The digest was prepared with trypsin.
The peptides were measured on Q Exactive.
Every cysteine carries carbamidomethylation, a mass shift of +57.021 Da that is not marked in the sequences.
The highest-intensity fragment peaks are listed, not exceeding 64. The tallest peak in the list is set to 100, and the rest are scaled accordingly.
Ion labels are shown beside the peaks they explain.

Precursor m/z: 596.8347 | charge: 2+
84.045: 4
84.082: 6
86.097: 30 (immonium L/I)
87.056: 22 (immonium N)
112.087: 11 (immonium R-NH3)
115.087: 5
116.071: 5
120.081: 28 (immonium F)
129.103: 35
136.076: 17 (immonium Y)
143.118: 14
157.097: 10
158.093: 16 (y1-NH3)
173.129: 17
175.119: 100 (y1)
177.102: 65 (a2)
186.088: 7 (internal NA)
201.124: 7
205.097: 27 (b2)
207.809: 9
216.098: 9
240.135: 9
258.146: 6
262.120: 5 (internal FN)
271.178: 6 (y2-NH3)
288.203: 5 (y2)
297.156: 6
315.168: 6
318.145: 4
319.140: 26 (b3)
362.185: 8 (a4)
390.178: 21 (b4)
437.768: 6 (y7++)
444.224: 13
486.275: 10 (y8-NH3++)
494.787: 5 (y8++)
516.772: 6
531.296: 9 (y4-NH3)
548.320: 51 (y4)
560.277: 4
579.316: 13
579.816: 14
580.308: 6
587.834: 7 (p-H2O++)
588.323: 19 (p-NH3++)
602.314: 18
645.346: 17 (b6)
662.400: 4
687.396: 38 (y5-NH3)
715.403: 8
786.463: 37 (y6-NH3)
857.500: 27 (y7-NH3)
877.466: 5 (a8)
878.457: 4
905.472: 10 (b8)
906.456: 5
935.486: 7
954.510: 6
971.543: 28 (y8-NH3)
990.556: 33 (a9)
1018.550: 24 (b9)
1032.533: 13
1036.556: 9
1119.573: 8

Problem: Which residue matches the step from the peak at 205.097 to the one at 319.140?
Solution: Difference 114.043, in line with asparagine (N) (residue mass 114.043).

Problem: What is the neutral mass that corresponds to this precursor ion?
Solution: 1191.655 Da = 2 × (m/z − 1.00728).

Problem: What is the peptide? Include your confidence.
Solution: GFNAVRPYLR (confidence 99%)

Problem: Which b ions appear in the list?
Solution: b2, b3, b4, b6, b8 and b9.

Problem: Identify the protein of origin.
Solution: Thioredoxin domain-containing protein (DM43_2636, A0AA89CDB9, Burkholderia cepacia), residues 196 to 205; it is shared, with other genes numbering 10.

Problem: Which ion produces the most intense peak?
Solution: The ion at m/z 175.119 is y1, corresponding to the last residue (R), charge 1+.